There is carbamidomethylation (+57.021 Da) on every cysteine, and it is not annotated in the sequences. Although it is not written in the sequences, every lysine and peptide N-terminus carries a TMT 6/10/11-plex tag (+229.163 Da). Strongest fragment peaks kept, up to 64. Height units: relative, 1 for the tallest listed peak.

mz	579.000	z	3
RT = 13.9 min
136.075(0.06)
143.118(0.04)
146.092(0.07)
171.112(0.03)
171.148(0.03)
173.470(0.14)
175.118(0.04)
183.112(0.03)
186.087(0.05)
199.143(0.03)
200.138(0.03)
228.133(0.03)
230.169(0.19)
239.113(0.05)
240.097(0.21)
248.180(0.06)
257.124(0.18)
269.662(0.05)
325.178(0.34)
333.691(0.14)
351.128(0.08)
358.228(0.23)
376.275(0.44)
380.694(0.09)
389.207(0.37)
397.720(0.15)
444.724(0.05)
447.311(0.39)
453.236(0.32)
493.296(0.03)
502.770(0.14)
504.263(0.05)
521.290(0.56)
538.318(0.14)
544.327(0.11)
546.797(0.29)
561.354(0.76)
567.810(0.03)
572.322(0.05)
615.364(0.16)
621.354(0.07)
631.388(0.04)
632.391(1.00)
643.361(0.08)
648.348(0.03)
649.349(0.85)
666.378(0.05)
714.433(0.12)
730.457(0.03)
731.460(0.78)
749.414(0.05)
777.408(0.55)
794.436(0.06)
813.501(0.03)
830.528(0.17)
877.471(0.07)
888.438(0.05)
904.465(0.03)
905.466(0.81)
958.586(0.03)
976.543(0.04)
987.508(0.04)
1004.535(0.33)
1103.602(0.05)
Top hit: QYQQQVVANAK
Reliability: 99%
Molecular formula: C71[13C]8H129N19[15N]2O22
Theoretical neutral mass: 1733.9830 Da
Explained intensity: 73%
Backbone bonds with an ion: 10 of 10
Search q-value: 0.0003
From protein: Serine hydroxymethyltransferase (CTHT_0016310, G0S282)
Position in protein: 325-335
Species: Chaetomium thermophilum
Measured neutral mass: 1733.978 Da
Residues whose order the peaks leave open: none
Peak labels: 136.075: Imm-Y | 143.118: internal VA-CO | 171.112: internal VA | 171.148: internal VV-CO | 186.087: internal AN | 199.143: internal VV | 200.138: internal QV-CO | 228.133: internal QV | 230.169: cleaved tag | 257.124: internal QQ | 358.228: b1+ | 376.275: y1+ | 447.311: y2+ | 493.296: a2+ | 504.263: b2-NH3+ | 521.290: b2+ | 544.327: y3-NH3+ | 561.354: y3+ | 615.364: y4-NH3+ | 621.354: a3+ | 632.391: y4+ | 649.349: b3+ | 714.433: y5-NH3+ | 731.460: y5+ | 749.414: a4+ | 777.408: b4+ | 813.501: y6-NH3+ | 830.528: y6+ | 877.471: a5+ | 888.438: b5-NH3+ | 905.466: b5+ | 958.586: y7+ | 976.543: a6+ | 987.508: b6-NH3+ | 1004.535: b6+ | 1103.602: b7+

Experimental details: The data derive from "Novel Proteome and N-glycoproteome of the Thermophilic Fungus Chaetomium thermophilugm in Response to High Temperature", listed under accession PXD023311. In terms of species, the sample is from Thermochaetoides thermophila. Sample conditions: strain: CGMCC 3.17990; material: mycelium; medium: CCM medium; time: 3 days growth; temperature: 30, 50 and 55 °C mixed in one TMT set; fraction: 11. Protease: trypsin. The fragmentation method was HCD, and the measurements were made on Q Exactive Plus.